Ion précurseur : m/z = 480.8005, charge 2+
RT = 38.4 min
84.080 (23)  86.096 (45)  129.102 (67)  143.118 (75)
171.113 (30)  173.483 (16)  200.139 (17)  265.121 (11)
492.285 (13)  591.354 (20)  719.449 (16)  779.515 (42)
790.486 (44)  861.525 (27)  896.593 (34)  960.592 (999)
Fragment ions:
y2: 265.121
y4: 492.285
y5: 591.354
y6: 719.449
y7: 790.486
b2: 171.113
b8-CH4SO: 779.515
a2: 143.118
p: 960.592
immonium K-NH3: 84.080
immonium L/I: 86.096
Best hit: GLAKVKVM(ox)V
Confidence: 99%
Modifications: oxidation on M8
Chemical formula: C43H81N11O11S
Precursor mass error: +2.8 ppm
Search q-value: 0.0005
Measured neutral mass: 959.586 Da
Order taken from the database: G1-L2, K6-V7, M8-V9

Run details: Organism: Homo sapiens. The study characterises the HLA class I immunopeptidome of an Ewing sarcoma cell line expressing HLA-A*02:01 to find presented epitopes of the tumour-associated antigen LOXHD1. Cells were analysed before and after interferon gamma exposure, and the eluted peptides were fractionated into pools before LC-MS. The sample: run type: fraction series; strain: SK-N-MC expressing HLA-A*02:01; material: cells; health: Ewing sarcoma; treatment: untreated; extract: HLA class I peptides (bb7.2 immunoprecipitation); fraction: 9. Measurement was carried out with no protease digestion. Measurements were performed with Orbitrap Fusion as the instrument.